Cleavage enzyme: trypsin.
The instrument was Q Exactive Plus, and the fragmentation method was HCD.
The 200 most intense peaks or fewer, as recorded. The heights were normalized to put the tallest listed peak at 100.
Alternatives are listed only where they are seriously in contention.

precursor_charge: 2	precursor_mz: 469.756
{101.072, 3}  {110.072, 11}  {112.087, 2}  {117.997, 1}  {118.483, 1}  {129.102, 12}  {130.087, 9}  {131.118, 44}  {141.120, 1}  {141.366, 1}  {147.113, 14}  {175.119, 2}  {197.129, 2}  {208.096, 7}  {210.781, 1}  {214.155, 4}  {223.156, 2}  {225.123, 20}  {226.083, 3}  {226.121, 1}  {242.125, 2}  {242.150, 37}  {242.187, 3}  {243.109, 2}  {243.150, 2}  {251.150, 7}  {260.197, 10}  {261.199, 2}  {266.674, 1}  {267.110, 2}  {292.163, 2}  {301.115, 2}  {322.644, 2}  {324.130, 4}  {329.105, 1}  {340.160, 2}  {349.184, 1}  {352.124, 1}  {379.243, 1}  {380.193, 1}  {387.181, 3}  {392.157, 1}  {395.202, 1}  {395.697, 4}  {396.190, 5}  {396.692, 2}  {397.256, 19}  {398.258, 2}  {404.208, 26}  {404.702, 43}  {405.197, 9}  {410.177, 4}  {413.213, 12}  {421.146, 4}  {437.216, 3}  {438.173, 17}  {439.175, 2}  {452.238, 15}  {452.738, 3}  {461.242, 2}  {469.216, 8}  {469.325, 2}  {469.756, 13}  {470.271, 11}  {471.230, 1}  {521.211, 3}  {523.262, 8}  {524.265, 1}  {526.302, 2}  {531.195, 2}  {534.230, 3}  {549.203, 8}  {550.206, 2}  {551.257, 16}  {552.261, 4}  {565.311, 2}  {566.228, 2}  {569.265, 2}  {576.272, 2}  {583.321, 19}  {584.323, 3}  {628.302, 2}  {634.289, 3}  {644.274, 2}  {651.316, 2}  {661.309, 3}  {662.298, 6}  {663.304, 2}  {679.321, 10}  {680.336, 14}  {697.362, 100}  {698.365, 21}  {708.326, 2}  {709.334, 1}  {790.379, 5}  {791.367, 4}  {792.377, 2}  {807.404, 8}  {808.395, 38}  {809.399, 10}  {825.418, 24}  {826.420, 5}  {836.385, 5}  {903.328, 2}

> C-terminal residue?
Lysine, i.e. K.

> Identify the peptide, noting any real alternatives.
IQNGEHLK - almost certain, 99%

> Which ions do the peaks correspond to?
ion	m/z
imm. Q	101.072
imm. H	110.072
y1-H2O+	129.102
y1-NH3+	130.087
y1+	147.113
a2+	214.155
int HL-CO	223.156
b2-NH3+	225.123
b2+	242.150
y2-H2O+	242.187
int QN	243.109
b2+ iso1	243.150
int HL	251.150
y2+	260.197
y2+ iso1	261.199
int EH	267.110
y5++	292.163
int NGE	301.115
int GEH	324.130
b6++	340.160
y6++	349.184
y3-H2O+	379.243
int EHL	380.193
b4-H2O+	395.202
b4-NH3+	396.190
y3+	397.256
y3+ iso1	398.258
y7-H2O++	404.208
y7-NH3++	404.702
b4+	413.213
int GEHL	437.216
int NGEH	438.173
int NGEH iso1	439.175
p-NH3++	461.242
p++	469.756
y4+	526.302
y5-H2O+	565.311
y5+	583.321
y5+ iso1	584.323
a6+	651.316
b6-H2O+	661.309
b6-NH3+	662.298
b6-NH3+ iso1	663.304
b6+	679.321
y6-NH3+	680.336
y6+	697.362
y6+ iso1	698.365
y7-H2O+	807.404
y7-NH3+	808.395
y7-NH3+ iso1	809.399
y7+	825.418
y7+ iso1	826.420

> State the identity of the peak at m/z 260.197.
The identity of the m/z 260.197 peak is y2+: the last 2 residues (LK), charge 1+.

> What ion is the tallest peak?
m/z 697.362 corresponds to y6+, i.e. the last 6 residues (NGEHLK), charge 1+.